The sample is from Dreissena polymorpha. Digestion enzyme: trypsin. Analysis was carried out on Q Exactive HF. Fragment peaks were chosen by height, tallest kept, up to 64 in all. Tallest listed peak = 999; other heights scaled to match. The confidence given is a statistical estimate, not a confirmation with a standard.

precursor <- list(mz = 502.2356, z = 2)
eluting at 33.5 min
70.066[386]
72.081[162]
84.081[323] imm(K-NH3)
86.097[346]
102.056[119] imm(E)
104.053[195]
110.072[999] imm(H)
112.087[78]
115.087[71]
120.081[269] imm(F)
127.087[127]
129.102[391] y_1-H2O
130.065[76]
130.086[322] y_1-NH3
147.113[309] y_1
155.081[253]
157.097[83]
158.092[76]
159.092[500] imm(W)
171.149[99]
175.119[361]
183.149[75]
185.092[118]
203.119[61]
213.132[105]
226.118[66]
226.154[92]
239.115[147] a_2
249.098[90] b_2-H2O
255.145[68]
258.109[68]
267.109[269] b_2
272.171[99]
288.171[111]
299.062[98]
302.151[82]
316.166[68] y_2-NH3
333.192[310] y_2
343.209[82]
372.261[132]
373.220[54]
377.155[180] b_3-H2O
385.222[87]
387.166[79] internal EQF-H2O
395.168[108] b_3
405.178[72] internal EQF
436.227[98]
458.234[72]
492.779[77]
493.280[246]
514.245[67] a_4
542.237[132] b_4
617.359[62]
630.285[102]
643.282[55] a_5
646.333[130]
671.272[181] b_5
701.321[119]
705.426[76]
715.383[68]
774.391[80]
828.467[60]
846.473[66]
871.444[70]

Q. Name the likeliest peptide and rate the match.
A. HEQFEWK
How sure: firm
Other contenders: nothing close

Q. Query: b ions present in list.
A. b2, b3, b4 and b5.